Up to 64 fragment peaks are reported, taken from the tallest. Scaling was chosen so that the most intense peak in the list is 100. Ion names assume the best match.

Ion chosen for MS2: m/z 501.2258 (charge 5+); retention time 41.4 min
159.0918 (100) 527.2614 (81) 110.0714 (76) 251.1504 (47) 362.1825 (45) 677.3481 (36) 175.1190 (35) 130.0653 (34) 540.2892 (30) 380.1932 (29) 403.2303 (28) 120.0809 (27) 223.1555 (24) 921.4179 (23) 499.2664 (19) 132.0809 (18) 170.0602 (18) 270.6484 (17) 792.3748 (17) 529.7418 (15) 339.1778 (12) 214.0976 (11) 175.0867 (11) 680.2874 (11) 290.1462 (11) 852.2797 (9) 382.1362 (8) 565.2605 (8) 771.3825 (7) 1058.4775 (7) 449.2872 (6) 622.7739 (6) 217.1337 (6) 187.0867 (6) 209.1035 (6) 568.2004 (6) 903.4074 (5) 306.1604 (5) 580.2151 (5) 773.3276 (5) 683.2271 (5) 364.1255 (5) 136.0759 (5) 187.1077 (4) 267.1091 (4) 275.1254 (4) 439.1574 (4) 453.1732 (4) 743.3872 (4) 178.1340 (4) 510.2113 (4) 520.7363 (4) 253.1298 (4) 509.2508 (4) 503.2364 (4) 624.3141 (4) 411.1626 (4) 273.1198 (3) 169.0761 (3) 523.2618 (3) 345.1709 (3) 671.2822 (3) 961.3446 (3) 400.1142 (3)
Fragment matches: 175.1190 y1, 290.1462 y2, 403.2303 y3, 540.2892 y4, 270.6484 y4²⁺, 677.3481 y5, 339.1778 y5²⁺, 792.3748 y6, 921.4179 y7, 1058.4775 y8, 529.7418 y8²⁺, 565.2605 y9²⁺, 622.7739 y10²⁺, 680.2874 y11²⁺, 773.3276 y12²⁺, 251.1504 b2, 380.1932 b3, 527.2614 b4, 624.3141 b5, 771.3825 b6, 273.1198 y2-NH3, 523.2618 y4-NH3, 903.4074 y7-H2O, 520.7363 y8-H2O²⁺, 671.2822 y11-H2O²⁺, 362.1825 b3-H2O, 509.2508 b4-H2O, 223.1555 a2, 499.2664 a4, 743.3872 a6, 209.1035 internal AH, 267.1091 internal HE, 275.1254 internal HH, 364.1255 internal HED-H2O, 382.1362 internal HED, 439.1574 internal DDAH, 453.1732 internal DAHE, 503.2364 internal DHHI, 110.0714 immonium H, 120.0809 immonium F, 159.0918 immonium W
Leading candidate: HLEFPFWWDDAHEDHHIDR
Confidence: 0.99
Modified residues: none; Elemental formula: C116H148N32O32; Theoretical neutral mass: 2501.0937 Da; Mass error: -0.4 ppm; Share of listed intensity explained: 81%; Backbone bonds with an ion: 17 of 18; Neutral mass: 2501.093 Da; Residues whose order the peaks leave open: H1-L2

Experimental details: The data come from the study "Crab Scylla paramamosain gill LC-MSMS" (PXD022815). The specimen is from Scylla paramamosain. Digestion of the proteins employed trypsin. Precursors were fragmented using HCD; instrument: Orbitrap Fusion Lumos.